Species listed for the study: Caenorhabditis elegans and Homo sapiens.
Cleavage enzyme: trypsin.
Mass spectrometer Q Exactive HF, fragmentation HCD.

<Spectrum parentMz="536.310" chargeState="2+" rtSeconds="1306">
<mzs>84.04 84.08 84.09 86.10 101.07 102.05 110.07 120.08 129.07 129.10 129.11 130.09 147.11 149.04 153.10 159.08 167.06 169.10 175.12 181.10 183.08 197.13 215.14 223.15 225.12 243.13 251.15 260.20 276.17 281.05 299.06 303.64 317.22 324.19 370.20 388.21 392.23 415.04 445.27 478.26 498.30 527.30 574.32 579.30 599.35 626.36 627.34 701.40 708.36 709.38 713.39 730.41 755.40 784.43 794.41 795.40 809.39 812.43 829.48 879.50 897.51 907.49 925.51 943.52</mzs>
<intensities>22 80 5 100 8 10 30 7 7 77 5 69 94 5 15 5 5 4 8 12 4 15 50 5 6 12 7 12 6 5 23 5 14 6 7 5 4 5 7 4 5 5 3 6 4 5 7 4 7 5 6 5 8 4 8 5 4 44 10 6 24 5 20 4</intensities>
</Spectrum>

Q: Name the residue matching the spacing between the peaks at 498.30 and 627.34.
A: A gap of 129.04 fits glutamate (E), residue mass 129.04.

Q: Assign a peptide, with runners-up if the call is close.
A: EIVREQGLK
How sure: 0.99
Not ruled out: none found

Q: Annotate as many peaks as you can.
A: imm(L/I) = 86.10 | y1 = 147.11 | imm(K-NH3) = 84.08 | y1-H2O = 129.10 | y1-NH3 = 130.09 | a2 = 215.14 | b7 = 812.43 | a8 = 897.51 | imm(E-H2O) = 84.04 | b8 = 925.51 | y3 = 317.22 | y2 = 260.20 | b2 = 243.13 | y7 = 829.48 | a1 = 102.05 | b6 = 755.40 | b7-H2O = 794.41 | imm(Q) = 101.07 | b5 = 627.34 | y4 = 445.27 | y6-NH3 = 713.39 | b3-H2O = 324.19 | b2-H2O = 225.12 | b8-H2O = 907.49 | y6 = 730.41 | imm(R) = 129.11 | b4 = 498.30 | b7-NH3 = 795.40 | prec-H2O++ = 527.30 | a5 = 599.35 | a7 = 784.43 | y5 = 574.32

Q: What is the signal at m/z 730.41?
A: Identity of m/z 730.41: y6 - the last 6 residues (REQGLK), charge 1+.

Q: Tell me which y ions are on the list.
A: y1, y2, y3, y4, y5, y6 and y7.